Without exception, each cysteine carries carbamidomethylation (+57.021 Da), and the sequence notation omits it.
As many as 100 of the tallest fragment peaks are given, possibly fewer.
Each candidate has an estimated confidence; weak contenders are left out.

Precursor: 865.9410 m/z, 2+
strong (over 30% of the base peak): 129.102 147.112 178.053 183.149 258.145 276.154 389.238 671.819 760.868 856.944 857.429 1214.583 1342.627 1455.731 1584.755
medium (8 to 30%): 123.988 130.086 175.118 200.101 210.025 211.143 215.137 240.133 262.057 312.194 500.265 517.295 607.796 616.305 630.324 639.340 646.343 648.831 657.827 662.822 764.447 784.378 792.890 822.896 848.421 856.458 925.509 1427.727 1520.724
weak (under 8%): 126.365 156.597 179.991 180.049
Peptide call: PLTTVREQCEQLEK
Probability correct: 99%
Monoisotopic mass: 1729.8669 Da | Precursor error: +0.3 ppm | Neutral mass: 1729.867 Da | Termini: one end was not made by the enzyme | Order taken from the database: P1-L2, T4-Q8
Ions assigned: 147.112: y1 | 276.154: y2 | 389.238: y3 | 517.295: y4 | 646.343: y5 | 1520.724: y12 | 760.868: y12++ | 211.143: b2 | 312.194: b3 | 925.509: b8 | 1214.583: b10 | 607.796: b10++ | 1342.627: b11 | 671.819: b11++ | 1455.731: b12 | 1584.755: b13 | 792.890: b13++ | 129.102: y1-H2O | 130.086: y1-NH3 | 258.145: y2-H2O | 500.265: y4-NH3 | 662.822: b11-H2O++ | 784.378: b13-NH3++ | 183.149: a2 | 1427.727: a12 | 856.944: parent-H2O++ | 857.429: parent-NH3++ | 215.137: LT internal

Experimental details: The study's record names Homo sapiens and Mus musculus. Proteins were cut into peptides with trypsin. Recorded on Q Exactive.